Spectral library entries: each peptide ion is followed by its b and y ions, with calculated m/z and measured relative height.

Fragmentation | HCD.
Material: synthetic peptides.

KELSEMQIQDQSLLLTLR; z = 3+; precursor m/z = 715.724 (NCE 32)
175.119 (28) [y1]
258.145 (7) [b2]
288.203 (15) [y2]
359.676 (2) [b6++]
371.229 (18) [b3]
389.251 (50) [y3]
423.705 (9) [b7++]
458.261 (7) [b4]
480.247 (4) [b8++]
502.335 (82) [y4]
544.276 (3) [b9++]
587.304 (42) [b5]
601.790 (4) [b10++]
615.419 (100) [y5]
650.385 (1) [y11++]
665.819 (1) [b11++]
709.335 (7) [b12++]
718.344 (39) [b6]
728.503 (56) [y6]
815.535 (83) [y7]
822.419 (1) [b14++]
846.403 (79) [b7]
943.594 (36) [y8]
959.487 (34) [b8]
1058.620 (68) [y9]
1087.545 (11) [b9]
1186.679 (30) [y10]
1202.572 (8) [b10]
1299.763 (5) [y11]
1330.631 (2) [b11]
1417.663 (1) [b12]

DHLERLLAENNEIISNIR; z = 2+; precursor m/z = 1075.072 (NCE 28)
175.119 (5) [y1]
253.093 (1) [b2]
288.203 (1) [y2]
366.177 (1) [b3]
489.278 (2) [y4]
602.362 (1) [y5]
651.321 (1) [b5]
715.446 (3) [y6]
717.852 (2) [b12++]
774.394 (1) [b13++]
827.965 (8) [y14++]
830.936 (1) [b14++]
877.489 (1) [b7]
892.487 (1) [y15++]
931.474 (1) [b16++]
948.526 (1) [b8]
949.029 (1) [y16++]
988.016 (1) [b17++]
1017.558 (100) [y17++]
1072.575 (4) [y9]
1077.569 (3) [b9]
1201.617 (1) [y10]
1272.654 (2) [y11]
1385.738 (1) [y12]
1434.697 (1) [b12]

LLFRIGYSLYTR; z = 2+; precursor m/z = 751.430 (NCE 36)
175.119 (78) [y1]
227.175 (49) [b2]
276.167 (13) [y2]
374.244 (5) [b3]
439.230 (9) [y3]
475.777 (2) [b8++]
530.345 (32) [b4]
552.314 (8) [y4]
564.812 (10) [y9++]
638.346 (17) [y10++]
639.346 (20) [y5]
643.429 (4) [b5]
694.888 (8) [y11++]
700.450 (5) [b6]
802.409 (19) [y6]
859.431 (100) [y7]
863.514 (10) [b7]
950.546 (40) [b8]
972.515 (91) [y8]
1063.630 (46) [b9]
1226.693 (20) [b10]
1327.741 (9) [b11]

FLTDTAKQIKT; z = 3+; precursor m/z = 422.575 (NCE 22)
120.066 (3) [y1]
248.160 (2) [y2]
261.160 (10) [b2]
309.203 (1) [y5++]
344.721 (1) [y6++]
361.245 (1) [y3]
362.207 (1) [b3]
395.245 (5) [y7++]
452.759 (5) [y8++]
477.234 (1) [b4]
489.303 (1) [y4]
503.282 (100) [y9++]
559.824 (37) [y10++]
573.830 (1) [b10++]
617.398 (1) [y5]
688.435 (1) [y6]
789.483 (2) [y7]
904.510 (1) [y8]
905.473 (1) [b8]
1018.557 (1) [b9]

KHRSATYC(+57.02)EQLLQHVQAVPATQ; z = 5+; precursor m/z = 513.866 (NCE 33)
147.076 (100) [y1]
248.124 (42) [y2]
266.161 (2) [b2]
335.496 (2) [b8+++]
341.193 (8) [b6++]
378.510 (6) [b9+++]
416.214 (34) [y4]
421.196 (6) [b10+++]
422.725 (44) [b7++]
502.740 (66) [b8++]
515.282 (2) [y5]
567.261 (67) [b9++]
580.331 (2) [b5]
584.958 (24) [b14+++]
617.981 (27) [b15+++]
631.291 (71) [b10++]
660.667 (79) [b16+++]
681.379 (3) [b6]
684.346 (91) [b17+++]
687.833 (26) [b11++]
717.369 (5) [b18+++]
744.375 (9) [b12++]
808.404 (13) [b13++]
844.442 (6) [b7]
876.934 (12) [b14++]
926.468 (14) [b15++]
990.497 (11) [b16++]
1026.016 (27) [b17++]
1075.550 (8) [b18++]
1133.516 (2) [b9]

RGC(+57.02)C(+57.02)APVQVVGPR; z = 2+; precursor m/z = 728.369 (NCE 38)
175.119 (100) [y1]
272.172 (11) [y2]
329.193 (41) [y3]
351.644 (20) [b6++]
401.178 (31) [b7++]
465.208 (12) [b8++]
605.228 (58) [b5]
801.349 (41) [b7]
851.510 (79) [y8]
922.547 (32) [y9]
929.408 (61) [b8]
1028.476 (38) [b9]
1127.545 (45) [b10]
1184.566 (14) [b11]
1299.630 (49) [y12]

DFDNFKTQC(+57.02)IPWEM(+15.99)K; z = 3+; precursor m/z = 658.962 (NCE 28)
147.113 (13) [y1]
212.099 (2) [y3++]
263.103 (14) [b2]
294.148 (10) [y2]
353.665 (32) [y5++]
378.130 (7) [b3]
410.207 (2) [y6++]
423.191 (7) [y3]
490.222 (2) [y7++]
492.173 (2) [b4]
498.725 (2) [b8++]
578.740 (8) [b9++]
609.270 (5) [y4]
639.241 (9) [b5]
668.823 (8) [y10++]
706.323 (100) [y5]
742.357 (10) [y11++]
799.379 (7) [y12++]
819.407 (6) [y6]
856.892 (32) [y13++]
868.384 (3) [b7]
979.438 (5) [y7]
996.442 (4) [b8]
1156.473 (10) [b9]
1208.544 (4) [y9]
1269.557 (4) [b10]

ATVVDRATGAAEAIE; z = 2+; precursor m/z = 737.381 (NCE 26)
148.060 (15) [y1]
173.092 (7) [b2]
261.145 (43) [y2]
272.160 (3) [b3]
332.182 (8) [y3]
371.229 (3) [b4]
436.235 (1) [b9++]
461.224 (5) [y4]
471.754 (14) [b10++]
486.256 (2) [b5]
507.272 (23) [b11++]
532.261 (3) [y5]
571.794 (100) [b12++]
607.312 (71) [b13++]
642.357 (5) [b6]
660.320 (2) [y7]
663.854 (7) [b14++]
713.394 (7) [b7]
761.368 (1) [y8]
814.442 (15) [b8]
871.463 (9) [b9]
942.500 (25) [b10]
988.506 (1) [y10]
1013.537 (20) [b11]
1103.533 (4) [y11]
1142.580 (31) [b12]
1202.601 (4) [y12]
1213.617 (83) [b13]
1326.701 (4) [b14]

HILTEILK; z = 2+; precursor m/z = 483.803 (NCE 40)
147.113 (100) [y1]
251.150 (86) [b2]
260.197 (32) [y2]
364.234 (17) [b3]
465.282 (10) [b4]
594.325 (32) [b5]
707.409 (7) [b6]
716.455 (12) [y6]

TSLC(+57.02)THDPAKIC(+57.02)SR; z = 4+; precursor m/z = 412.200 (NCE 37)
175.119 (21) [y1]
189.087 (8) [b2]
262.151 (10) [y2]
268.136 (1) [y4++]
332.184 (7) [y5++]
361.850 (2) [y9+++]
367.703 (5) [y6++]
395.533 (1) [y10+++]
416.229 (22) [y7++]
422.182 (50) [y3]
448.876 (1) [y11+++]
473.742 (3) [y8++]
491.227 (1) [b13+++]
535.266 (62) [y4]
542.272 (9) [y9++]
592.796 (4) [y10++]
663.361 (32) [y5]
672.811 (7) [y11++]
729.353 (1) [y12++]
734.398 (25) [y6]
831.451 (100) [y7]
946.477 (15) [y8]
1083.536 (2) [y9]

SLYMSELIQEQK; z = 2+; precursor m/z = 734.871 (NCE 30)
147.113 (65) [y1]
201.123 (91) [b2]
275.171 (13) [y2]
364.187 (64) [b3]
404.214 (25) [y3]
444.245 (11) [y7++]
532.273 (53) [y4]
645.357 (50) [y5]
758.441 (37) [y6]
887.483 (25) [y7]
974.515 (100) [y8]
1105.556 (53) [y9]
1268.619 (37) [y10]

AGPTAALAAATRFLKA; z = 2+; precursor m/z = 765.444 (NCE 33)
226.119 (17) [b3]
327.166 (19) [b4]
398.203 (50) [b5]
582.325 (20) [b7]
701.414 (22) [y14++]
720.920 (34) [b15++]
806.488 (21) [y7]
877.525 (45) [y8]
948.562 (94) [y9]
1132.684 (100) [y11]
1203.721 (34) [y12]
1304.769 (16) [y13]